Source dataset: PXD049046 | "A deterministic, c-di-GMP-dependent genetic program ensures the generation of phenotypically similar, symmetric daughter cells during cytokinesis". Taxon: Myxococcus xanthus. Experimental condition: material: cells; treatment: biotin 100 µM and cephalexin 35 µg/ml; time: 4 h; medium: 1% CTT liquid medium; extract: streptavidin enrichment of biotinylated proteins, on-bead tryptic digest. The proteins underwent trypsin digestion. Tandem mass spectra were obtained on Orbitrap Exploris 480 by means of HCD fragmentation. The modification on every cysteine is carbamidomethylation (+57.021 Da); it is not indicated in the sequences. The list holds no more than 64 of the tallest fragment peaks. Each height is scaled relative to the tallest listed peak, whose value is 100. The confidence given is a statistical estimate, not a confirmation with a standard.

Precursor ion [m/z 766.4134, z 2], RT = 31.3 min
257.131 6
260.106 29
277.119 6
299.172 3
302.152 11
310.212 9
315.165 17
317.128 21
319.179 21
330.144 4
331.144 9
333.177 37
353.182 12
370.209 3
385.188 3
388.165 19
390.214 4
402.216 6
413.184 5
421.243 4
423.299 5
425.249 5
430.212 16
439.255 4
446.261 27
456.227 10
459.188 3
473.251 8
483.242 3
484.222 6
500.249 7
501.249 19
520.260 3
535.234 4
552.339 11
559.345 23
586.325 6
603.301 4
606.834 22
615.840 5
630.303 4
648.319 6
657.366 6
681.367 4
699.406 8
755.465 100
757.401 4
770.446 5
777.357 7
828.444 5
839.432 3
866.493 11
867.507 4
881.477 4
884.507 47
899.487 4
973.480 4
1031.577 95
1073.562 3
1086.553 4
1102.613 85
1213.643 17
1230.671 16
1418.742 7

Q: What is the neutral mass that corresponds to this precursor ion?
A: Take the m/z, subtract 1.00728, multiply what remains by 2, and you get 1530.812 Da.

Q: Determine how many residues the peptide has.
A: 14 amino acid residues.

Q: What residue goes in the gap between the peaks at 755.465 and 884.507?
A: Between the peaks lies a gap of 129.042, matching glutamate (E), for which the residue mass is 129.043.

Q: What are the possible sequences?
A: LGMQAFEPVLIEGK
Confidence in the match: secure, 99%

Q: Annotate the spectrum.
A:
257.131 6 unknown
260.106 29 int MQ
277.119 6 int FE
299.172 3 unknown
302.152 11 b3
310.212 9 int PVL
315.165 17 y3-H2O
317.128 21 int GMQ
319.179 21 unknown
330.144 4 unknown
331.144 9 int MQA
333.177 37 y3
353.182 12 unknown
370.209 3 unknown
385.188 3 unknown
388.165 19 int GMQA
390.214 4 unknown
402.216 6 a4
413.184 5 b4-NH3
421.243 4 unknown
423.299 5 int PVLI
425.249 5 unknown
430.212 16 b4
439.255 4 int EPVL
446.261 27 y4
456.227 10 unknown
459.188 3 unknown
473.251 8 a5
483.242 3 b5-H2O
484.222 6 b5-NH3
500.249 7 unknown
501.249 19 b5
520.260 3 unknown
535.234 4 unknown
552.339 11 int PVLIE
559.345 23 y5
586.325 6 unknown
603.301 4 unknown
606.834 22 y11-H2O²⁺
615.840 5 y11²⁺
630.303 4 b6-H2O
648.319 6 b6
657.366 6 unknown
681.367 4 unknown
699.406 8 unknown
755.465 100 y7
757.401 4 precursor-H2O²⁺
770.446 5 unknown
777.357 7 b7
828.444 5 unknown
839.432 3 unknown
866.493 11 y8-H2O
867.507 4 unknown
881.477 4 unknown
884.507 47 y8
899.487 4 unknown
973.480 4 b9
1031.577 95 y9
1073.562 3 unknown
1086.553 4 unknown
1102.613 85 y10
1213.643 17 y11-NH3
1230.671 16 y11
1418.742 7 y13